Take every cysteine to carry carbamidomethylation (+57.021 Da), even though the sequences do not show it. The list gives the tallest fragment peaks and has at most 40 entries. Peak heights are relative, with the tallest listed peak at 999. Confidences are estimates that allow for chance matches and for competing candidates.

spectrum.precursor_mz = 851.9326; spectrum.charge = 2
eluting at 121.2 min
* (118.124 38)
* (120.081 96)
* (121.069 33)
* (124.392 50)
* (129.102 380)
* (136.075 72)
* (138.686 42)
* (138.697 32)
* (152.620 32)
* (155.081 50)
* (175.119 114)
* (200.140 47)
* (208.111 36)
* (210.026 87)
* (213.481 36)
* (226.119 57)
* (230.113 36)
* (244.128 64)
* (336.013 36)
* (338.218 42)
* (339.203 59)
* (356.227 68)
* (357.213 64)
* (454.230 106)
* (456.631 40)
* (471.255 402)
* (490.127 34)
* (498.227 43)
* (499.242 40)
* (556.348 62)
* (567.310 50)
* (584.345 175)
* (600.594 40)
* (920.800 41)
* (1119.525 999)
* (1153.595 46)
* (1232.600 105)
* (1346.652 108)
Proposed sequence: LDKNIPWYFSTYR 0.90
Mods: none
Calculated mass: 1701.8515 Da
Precursor error: -0.5 ppm
Explained intensity: 66%
Cleavages seen: 4 of 12
Source protein: Uncharacterized protein (LtaPh_3032700, A0A640KMK1)
Protein positions: 36-48
Measured neutral mass: 1701.851 Da
Order not fixed by the main ion series: L1-K3, P6-Y12
Fragment matches:
y1: 175.119
y8: 1119.525
y9: 1232.600
y10: 1346.652
b3: 357.213
b4: 471.255
b5: 584.345
b3-H2O: 339.203
b4-NH3: 454.230
b5-NH3: 567.310
a5: 556.348
internal-DK: 244.128
internal-KNI: 356.227
F immonium: 120.081
Y immonium: 136.075

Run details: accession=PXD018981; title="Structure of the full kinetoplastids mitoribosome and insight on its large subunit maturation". Species in the dataset: Leishmania tarentolae and Trypanosoma cruzi cruzi. Proteins were subjected to digestion with trypsin. Instrument: Q Exactive, HCD.